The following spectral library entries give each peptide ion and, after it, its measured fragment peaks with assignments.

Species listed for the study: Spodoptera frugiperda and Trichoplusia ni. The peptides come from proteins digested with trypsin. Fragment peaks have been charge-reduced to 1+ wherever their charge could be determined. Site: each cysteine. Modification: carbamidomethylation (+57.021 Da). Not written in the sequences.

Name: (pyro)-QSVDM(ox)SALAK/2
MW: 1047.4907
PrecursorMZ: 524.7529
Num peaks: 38
126.4210 52
129.1022 392 y1-H2O+
130.0650 65
130.0864 103 y1-NH3+
132.9828 67
139.8059 86
147.1130 657 y1+
147.3770 81
147.3935 254
147.4173 324
157.1341 96
159.0917 440
171.0777 132 a2+
178.2122 375
199.0715 102 b2+
200.1387 87 y2-H2O+
211.0610 82
215.1026 81 int. VD
218.1497 490 y2+
263.0686 97 int. DM(ox)
298.1550 146
301.0615 86
302.0612 135
331.2353 133 y3+
402.2719 103 y4+
413.1666 309 b4+
489.3067 611 y5+
560.2128 135
618.3582 106
629.2297 123 b6-H2O+
636.3476 170 y6+
680.2711 105
687.3691 551 y7-CH4SO+
732.3708 177
733.3824 690
751.3630 999 y7+
861.4838 172
1002.5407 288
Assignment confidence: near certain, 99%

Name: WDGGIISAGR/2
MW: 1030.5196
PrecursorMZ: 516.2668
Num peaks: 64
120.0811 24
129.1022 121
130.0653 171
130.0860 82
132.0806 32
136.0756 84
141.1022 94
147.1124 83
147.4144 35
159.0780 33 int. SA
159.0919 502 imm W
169.0972 82
170.0604 223
175.1188 79 y1+
178.2122 54
183.1489 24
196.1430 25
197.1278 22
202.0868 86
209.1032 35
211.1443 26
214.0959 30
217.1362 45
224.1395 27
232.1415 24 y2+
242.1513 22
245.1337 30
257.0923 23
278.1559 34
285.0870 261
302.1148 44 b2+
303.1781 38 y3+
322.1874 33
342.1080 32
362.1856 25
371.2410 28
390.2103 377 y4+
395.2000 29
395.6940 24
399.1324 121
416.1548 34 b4+
457.2305 25
484.2207 84
498.7498 23
499.7495 43
503.2939 654 y5+
505.2500 24
512.2175 30
565.3070 32
616.3796 150 y6+
621.8430 36
634.3278 38
652.3379 72
670.3705 82
673.4003 191 y7+
690.3313 67
730.4210 999 y8+
745.3842 23
789.3916 117
845.4479 821 y9+
900.4526 35
901.4376 34
1013.4986 254
1171.6385 334
Assignment confidence: near certain, 99%